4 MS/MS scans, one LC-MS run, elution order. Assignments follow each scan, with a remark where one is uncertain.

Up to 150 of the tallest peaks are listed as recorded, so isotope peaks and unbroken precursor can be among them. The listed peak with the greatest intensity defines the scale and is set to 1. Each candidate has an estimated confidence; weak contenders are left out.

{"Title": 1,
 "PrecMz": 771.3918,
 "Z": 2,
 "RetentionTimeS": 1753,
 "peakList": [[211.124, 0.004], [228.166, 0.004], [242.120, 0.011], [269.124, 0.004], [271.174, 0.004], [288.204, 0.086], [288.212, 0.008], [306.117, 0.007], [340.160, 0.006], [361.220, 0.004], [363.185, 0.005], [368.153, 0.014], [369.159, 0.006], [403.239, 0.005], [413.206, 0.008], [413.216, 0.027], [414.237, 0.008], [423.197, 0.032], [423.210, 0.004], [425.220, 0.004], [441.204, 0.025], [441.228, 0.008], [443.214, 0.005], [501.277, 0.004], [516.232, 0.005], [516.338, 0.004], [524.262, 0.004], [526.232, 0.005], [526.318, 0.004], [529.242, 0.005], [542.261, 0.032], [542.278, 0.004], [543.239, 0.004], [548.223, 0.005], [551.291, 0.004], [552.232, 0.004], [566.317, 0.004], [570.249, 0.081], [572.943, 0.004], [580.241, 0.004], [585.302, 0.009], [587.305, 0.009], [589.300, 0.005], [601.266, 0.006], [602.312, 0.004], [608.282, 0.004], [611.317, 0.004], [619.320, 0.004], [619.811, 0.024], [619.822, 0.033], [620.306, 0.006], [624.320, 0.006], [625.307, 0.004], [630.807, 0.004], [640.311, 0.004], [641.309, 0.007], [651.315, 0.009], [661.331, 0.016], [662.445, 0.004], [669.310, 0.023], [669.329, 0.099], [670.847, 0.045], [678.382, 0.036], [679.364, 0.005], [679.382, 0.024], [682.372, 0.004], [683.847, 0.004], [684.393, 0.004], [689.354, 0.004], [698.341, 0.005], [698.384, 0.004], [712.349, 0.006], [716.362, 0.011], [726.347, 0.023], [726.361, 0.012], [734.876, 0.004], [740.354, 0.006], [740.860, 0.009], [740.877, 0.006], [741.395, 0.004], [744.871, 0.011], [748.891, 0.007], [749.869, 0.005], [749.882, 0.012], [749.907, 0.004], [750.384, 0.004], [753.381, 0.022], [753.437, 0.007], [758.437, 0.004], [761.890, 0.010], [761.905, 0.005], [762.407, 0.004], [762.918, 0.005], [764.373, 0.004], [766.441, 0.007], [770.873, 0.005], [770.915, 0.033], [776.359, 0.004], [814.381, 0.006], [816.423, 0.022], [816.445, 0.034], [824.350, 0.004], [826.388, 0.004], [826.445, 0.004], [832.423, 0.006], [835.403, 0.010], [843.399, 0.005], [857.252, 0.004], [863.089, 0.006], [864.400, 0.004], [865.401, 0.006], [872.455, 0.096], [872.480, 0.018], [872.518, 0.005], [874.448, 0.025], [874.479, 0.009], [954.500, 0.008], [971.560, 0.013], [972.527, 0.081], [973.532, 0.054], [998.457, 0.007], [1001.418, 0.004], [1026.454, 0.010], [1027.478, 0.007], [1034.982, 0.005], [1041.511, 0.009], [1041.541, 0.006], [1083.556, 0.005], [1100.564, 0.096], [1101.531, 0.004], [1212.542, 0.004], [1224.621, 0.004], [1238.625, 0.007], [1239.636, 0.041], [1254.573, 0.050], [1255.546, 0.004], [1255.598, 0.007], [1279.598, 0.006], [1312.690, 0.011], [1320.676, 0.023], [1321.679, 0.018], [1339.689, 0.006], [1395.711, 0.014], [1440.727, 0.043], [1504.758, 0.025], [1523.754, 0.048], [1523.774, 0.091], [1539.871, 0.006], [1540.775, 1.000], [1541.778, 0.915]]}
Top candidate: TTTHEVGHYLN[Deamidated]LR [98%]
Explained peaks: 288.204 [y2]; 403.239 [y3]; 816.445 [y6]; 972.527 [y8]; 551.291 [y9 2+]; 1238.625 [y10]; 619.822 [y10 2+]; 1339.689 [y11]; 1440.727 [y12]; 441.204 [b4]; 570.249 [b5]; 669.329 [b6]; 726.347 [b7]; 1026.454 [b9]; 1254.573 [b11]; 271.174 [y2-NH3]; 1083.556 [y9-H2O]; 542.278 [y9-H2O 2+]; 611.317 [y10-NH3 2+]; 661.331 [y11-H2O 2+]; 712.349 [y12-NH3 2+]; 423.197 [b4-H2O]; 651.315 [b6-H2O]; 413.216 [a4]; 542.261 [a5]; 1541.778 [parent]; 340.160 [int. TTH]; 529.242 [int. HYLN[Deamidated]]; 973.532 [y8 13C]

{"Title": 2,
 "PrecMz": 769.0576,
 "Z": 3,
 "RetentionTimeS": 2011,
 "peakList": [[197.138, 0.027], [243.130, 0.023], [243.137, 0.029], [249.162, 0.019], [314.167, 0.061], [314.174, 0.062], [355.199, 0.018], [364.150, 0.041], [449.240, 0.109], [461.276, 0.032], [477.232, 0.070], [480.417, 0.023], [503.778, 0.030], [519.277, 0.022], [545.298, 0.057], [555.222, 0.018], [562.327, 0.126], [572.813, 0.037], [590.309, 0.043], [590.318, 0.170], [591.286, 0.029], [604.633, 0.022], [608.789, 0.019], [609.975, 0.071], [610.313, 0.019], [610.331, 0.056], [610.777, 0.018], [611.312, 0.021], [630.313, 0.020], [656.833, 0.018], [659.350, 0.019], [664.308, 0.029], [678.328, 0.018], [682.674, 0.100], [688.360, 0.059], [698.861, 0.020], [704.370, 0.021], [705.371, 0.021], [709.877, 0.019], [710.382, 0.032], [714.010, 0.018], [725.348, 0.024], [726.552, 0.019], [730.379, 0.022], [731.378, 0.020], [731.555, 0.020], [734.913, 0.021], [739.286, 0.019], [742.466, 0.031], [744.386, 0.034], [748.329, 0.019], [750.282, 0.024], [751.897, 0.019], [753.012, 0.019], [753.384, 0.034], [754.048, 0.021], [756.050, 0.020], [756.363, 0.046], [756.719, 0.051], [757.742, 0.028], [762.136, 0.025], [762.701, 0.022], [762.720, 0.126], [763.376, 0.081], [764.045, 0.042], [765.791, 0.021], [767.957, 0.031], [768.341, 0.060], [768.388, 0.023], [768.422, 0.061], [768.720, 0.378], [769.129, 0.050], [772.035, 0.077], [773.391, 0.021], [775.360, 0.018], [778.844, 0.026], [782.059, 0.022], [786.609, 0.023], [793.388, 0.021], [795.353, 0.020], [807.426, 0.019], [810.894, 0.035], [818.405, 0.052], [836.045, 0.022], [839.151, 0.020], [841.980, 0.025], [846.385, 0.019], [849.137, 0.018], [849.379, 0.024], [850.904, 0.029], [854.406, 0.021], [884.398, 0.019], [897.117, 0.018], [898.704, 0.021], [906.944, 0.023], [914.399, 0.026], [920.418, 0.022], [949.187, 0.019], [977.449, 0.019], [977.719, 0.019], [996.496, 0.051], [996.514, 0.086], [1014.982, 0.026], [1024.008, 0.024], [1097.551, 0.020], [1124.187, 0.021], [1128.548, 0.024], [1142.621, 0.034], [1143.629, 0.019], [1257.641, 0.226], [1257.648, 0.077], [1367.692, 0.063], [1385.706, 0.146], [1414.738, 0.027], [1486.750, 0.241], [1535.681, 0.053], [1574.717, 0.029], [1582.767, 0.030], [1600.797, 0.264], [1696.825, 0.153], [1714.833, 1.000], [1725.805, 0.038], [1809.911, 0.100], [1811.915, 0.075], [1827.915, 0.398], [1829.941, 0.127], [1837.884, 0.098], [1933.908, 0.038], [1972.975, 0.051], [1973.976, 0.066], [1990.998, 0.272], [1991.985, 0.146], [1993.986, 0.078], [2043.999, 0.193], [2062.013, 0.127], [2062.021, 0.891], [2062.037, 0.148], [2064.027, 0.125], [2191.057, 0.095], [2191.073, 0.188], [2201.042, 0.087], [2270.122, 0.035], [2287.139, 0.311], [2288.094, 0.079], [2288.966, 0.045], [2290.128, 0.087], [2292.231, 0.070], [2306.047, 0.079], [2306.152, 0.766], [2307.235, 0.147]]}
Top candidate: LEAYINNTQN[Deamidated]GGSAEKLEPVR selected as M+1 [55%] or something unlisted [45%]
Explained peaks: 1142.621 [y11]; 1257.641 [y12]; 1385.706 [y13]; 1486.750 [y14]; 1600.797 [y15]; 1714.833 [y16]; 1827.915 [y17]; 1990.998 [y18]; 2062.021 [y19]; 2191.057 [y20]; 243.137 [b2]; 314.174 [b3]; 477.232 [b4]; 590.318 [b5]; 704.370 [b6]; 818.405 [b7]; 846.385 [b16 2+]; 1933.908 [b18]; 1367.692 [y13-H2O]; 1582.767 [y15-H2O]; 1696.825 [y16-H2O]; 1809.911 [y17-H2O]; 1972.975 [y18-H2O]; 2043.999 [y19-H2O]; 449.240 [a4]; 562.327 [a5]; 762.720 [parent-H2O 3+]; 768.720 [parent 3+]; 364.150 [int. EAY]; 705.371 [b6 13C]; 1143.629 [y11 13C]; 1973.976 [y18-H2O 13C]; 1991.985 [y18 13C]

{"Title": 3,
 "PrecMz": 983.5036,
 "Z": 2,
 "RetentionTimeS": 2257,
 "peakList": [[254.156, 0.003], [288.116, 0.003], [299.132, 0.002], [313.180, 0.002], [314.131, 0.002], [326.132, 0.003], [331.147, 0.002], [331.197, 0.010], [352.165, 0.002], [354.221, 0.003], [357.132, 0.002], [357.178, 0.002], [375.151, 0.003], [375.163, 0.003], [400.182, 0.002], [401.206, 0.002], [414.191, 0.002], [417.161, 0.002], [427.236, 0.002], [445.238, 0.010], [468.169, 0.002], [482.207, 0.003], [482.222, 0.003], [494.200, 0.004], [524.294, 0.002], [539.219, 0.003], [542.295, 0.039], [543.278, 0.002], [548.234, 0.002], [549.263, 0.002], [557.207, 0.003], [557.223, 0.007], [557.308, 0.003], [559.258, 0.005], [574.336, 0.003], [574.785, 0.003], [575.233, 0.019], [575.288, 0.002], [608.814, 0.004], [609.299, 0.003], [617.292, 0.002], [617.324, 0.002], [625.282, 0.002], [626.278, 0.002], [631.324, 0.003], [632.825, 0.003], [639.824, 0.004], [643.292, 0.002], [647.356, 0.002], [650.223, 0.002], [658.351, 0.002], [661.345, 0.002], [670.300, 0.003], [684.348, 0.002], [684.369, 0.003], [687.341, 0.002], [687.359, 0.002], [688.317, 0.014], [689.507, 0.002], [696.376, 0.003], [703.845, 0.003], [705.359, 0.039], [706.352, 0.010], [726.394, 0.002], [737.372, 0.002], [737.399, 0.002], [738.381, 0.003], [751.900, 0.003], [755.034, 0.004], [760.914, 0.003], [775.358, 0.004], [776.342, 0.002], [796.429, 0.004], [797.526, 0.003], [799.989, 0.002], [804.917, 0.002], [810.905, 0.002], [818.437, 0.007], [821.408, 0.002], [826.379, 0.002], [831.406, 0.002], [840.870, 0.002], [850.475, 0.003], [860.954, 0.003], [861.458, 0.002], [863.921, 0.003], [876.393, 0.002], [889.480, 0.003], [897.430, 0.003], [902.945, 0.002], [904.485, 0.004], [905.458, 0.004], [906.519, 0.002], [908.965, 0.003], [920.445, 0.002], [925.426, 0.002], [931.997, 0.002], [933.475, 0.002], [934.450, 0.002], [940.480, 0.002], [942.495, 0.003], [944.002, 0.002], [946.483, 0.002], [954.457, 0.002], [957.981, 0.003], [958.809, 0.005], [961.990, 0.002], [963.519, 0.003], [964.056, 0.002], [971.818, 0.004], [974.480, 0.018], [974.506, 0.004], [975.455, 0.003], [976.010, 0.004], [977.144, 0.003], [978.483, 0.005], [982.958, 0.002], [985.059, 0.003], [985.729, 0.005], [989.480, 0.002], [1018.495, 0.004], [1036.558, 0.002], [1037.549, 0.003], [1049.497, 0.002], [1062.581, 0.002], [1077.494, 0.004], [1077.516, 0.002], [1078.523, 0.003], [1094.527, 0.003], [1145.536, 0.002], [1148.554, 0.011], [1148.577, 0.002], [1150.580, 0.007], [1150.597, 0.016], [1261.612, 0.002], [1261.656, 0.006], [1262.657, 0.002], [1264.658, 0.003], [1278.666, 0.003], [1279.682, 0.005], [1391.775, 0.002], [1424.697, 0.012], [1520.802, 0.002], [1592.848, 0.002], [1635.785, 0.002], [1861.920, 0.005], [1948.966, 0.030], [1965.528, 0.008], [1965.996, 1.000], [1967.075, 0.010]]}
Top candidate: GTSEAEIKNFAIYPNPSK [90%]
Explained peaks: 331.197 [y3]; 445.238 [y4]; 542.295 [y5]; 705.359 [y6]; 818.437 [y7]; 889.480 [y8]; 1036.558 [y9]; 1150.597 [y10]; 1278.666 [y11]; 1391.775 [y12]; 696.376 [y12 2+]; 1520.802 [y13]; 760.914 [y13 2+]; 796.429 [y14 2+]; 860.954 [y15 2+]; 904.485 [y16 2+]; 375.151 [b4]; 575.233 [b6]; 688.317 [b7]; 1077.516 [b10]; 1148.554 [b11]; 574.785 [b11 2+]; 1261.656 [b12]; 631.324 [b12 2+]; 1424.697 [b13]; 1635.785 [b15]; 427.236 [y4-H2O]; 524.294 [y5-H2O]; 687.341 [y6-H2O]; 751.900 [y13-H2O 2+]; 946.483 [y17-NH3 2+]; 557.223 [b6-H2O]; 670.300 [b7-H2O]; 703.845 [b13-H2O 2+]; 974.480 [parent-H2O 2+]; 1965.996 [parent]; 575.288 [b11 2+ 13C]; 861.458 [y15 2+ 13C]; 1262.657 [b12 13C]

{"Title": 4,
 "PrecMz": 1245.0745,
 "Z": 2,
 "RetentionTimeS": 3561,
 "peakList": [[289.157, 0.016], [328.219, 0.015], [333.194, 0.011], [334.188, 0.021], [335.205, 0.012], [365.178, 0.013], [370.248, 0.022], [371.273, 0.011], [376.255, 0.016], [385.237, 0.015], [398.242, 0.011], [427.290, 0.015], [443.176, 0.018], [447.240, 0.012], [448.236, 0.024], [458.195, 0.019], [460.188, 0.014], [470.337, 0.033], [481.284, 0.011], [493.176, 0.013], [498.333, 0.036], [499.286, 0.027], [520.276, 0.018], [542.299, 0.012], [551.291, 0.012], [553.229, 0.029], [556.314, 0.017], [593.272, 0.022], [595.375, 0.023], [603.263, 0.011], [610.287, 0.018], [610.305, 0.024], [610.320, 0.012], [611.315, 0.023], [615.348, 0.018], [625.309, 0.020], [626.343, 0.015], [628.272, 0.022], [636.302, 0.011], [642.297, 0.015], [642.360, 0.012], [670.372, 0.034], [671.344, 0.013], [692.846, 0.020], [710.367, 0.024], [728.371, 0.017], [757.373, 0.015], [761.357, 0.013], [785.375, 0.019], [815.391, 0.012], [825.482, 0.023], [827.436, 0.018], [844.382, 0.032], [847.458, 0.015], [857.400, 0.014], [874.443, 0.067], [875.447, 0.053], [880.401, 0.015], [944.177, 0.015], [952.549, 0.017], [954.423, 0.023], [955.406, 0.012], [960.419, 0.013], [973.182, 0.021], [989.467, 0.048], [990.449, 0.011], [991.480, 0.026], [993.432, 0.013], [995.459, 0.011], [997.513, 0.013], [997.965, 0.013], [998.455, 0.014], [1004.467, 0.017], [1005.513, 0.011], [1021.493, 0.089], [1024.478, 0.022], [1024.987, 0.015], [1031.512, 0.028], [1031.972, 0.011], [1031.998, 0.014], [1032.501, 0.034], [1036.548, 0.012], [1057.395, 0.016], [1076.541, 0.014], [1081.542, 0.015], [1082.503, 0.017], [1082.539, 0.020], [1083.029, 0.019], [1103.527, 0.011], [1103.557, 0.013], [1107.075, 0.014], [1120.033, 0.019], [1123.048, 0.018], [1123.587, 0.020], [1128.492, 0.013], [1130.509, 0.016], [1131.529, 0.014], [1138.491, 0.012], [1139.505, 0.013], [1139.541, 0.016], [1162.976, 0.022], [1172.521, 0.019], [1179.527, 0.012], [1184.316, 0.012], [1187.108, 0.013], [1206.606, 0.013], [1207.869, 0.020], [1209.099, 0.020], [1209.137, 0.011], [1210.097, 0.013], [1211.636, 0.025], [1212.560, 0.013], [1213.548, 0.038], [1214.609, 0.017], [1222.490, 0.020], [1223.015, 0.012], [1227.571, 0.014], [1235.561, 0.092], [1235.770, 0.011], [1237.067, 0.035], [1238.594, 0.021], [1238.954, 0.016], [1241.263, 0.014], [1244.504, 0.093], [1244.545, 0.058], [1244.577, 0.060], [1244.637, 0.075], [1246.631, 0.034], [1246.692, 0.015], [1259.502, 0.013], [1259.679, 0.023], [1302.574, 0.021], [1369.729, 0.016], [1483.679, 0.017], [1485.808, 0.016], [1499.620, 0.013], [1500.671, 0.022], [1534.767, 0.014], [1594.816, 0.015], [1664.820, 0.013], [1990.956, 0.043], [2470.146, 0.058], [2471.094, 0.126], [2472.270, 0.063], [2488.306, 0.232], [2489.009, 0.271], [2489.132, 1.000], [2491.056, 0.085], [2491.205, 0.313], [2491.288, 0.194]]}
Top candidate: VANITGNGFDPTYFM[Oxidation]SFYNWK selected as M+1 [65%] or something unlisted [35%]
Explained peaks: 333.194 [y2]; 447.240 [y3]; 610.305 [y4]; 757.373 [y5]; 1138.491 [y8]; 398.242 [b4]; 499.286 [b5]; 556.314 [b6]; 874.443 [b9]; 989.467 [b10]; 593.272 [y4-NH3]; 481.284 [b5-H2O]; 857.400 [b9-NH3]; 370.248 [a4]; 1235.561 [parent-H2O 2+]; 1244.577 [parent 2+]; 875.447 [b9 13C]

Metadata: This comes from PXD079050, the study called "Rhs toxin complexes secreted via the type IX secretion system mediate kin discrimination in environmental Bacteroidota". Material from Chryseobacterium nematophagum was analysed. Recorded for this sample: material: culture supernatant (secreted proteins); genotype: wild type; time: overnight culture; extract: TCA precipitation. Proteolysis was carried out with trypsin. Acquired on timsTOF HT.